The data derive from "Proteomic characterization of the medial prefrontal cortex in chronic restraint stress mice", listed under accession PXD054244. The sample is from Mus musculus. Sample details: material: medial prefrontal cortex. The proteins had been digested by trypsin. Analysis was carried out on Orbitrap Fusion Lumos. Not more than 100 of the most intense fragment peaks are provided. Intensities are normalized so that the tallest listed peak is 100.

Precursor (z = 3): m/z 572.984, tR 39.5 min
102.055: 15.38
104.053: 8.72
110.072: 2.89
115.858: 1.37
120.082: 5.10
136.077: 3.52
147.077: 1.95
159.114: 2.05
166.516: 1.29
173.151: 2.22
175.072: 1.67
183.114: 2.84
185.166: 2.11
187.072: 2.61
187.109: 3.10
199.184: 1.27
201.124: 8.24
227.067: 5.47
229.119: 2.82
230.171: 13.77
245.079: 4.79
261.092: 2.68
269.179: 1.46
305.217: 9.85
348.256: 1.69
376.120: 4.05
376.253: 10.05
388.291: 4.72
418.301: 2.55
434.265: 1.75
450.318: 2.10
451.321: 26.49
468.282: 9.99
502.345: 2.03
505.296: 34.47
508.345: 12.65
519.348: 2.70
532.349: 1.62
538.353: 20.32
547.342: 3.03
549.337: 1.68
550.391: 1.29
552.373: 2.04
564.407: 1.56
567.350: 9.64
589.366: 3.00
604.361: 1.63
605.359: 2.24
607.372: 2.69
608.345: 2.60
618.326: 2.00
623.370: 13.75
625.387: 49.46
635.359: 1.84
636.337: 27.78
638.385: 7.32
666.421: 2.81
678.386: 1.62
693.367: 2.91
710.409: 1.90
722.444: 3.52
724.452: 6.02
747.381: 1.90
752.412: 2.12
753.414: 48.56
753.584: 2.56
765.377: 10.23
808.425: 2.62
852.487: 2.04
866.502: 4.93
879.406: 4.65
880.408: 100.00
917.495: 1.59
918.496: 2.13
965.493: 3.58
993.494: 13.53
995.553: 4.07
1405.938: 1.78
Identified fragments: 102.055 immonium E, 104.053 immonium M, 147.077 int SS-CO, 159.114 int VS-CO, 175.072 int SS, 187.109 int VS, 201.124 int DL-CO, 227.067 int ED-H2O, 229.119 int DL, 245.079 int ED, 261.092 int EM, 305.217 intact tag, 348.256 a1, 376.120 int MED, 376.253 b1, 451.321 y1, 505.296 b2, 538.353 y2, 607.372 y3-H2O, 608.345 a3, 618.326 b3-H2O, 625.387 y3, 636.337 b3, 724.452 y4, 765.377 b4, 880.408 b5, 965.493 a6, 993.494 b6
Peptide matches:
1) (tmtpro)-AEMEDLVSSK(tmtpro) (prob. 99%)
Elemental formula: C61[13C]14H127N13[15N]4O25S | Calculated mass: 1715.9261 Da | Backbone bonds with an ion: 9 of 9 | Protein's organism: Mus musculus | Observed mass: 1715.930 Da